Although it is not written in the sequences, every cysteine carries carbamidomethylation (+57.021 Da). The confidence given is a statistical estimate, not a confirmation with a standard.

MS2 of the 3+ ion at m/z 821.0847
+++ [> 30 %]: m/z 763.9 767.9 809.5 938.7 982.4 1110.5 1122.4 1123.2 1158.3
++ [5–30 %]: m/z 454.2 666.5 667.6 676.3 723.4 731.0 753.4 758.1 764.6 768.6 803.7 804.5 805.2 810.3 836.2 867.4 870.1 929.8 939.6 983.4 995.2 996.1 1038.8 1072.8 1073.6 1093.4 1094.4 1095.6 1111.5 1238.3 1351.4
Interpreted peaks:
454.2	y4
666.5	y6
753.4	y7
867.4	y8
982.4	y9
1110.5	y10
870.1	y17(2+)
938.7	y18(2+)
995.2	y19(2+)
1038.8	y20(2+)
1095.6	y21(2+)
763.9	y22(3+)
723.4	b7
836.2	b8
1238.3	b13
1351.4	b14
676.3	b14(2+)
1072.8	b21(2+)
1122.4	b22(2+)
1158.3	b23(2+)
804.5	y16-18(2+)
983.4	y9 M+1
1111.5	y10 M+1
Peptide call: GDVNSIHIGSGSNIQDNSLVHVAK
Conf.: near certain, 99%
Precursor mass error: -1.4 ppm
Organism: Oryza sativa
Measured neutral mass: 2460.232 Da

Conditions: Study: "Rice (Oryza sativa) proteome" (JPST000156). The sample was obtained from Oryza sativa. Experimental condition: material: undifferentiated cultured cells; extract: tryptic digest; fraction: IEF fraction 4. Digestion of the proteins employed trypsin. Mass spectrometer: LTQ Orbitrap. Fragment m/z values are accurate only to about 0.5.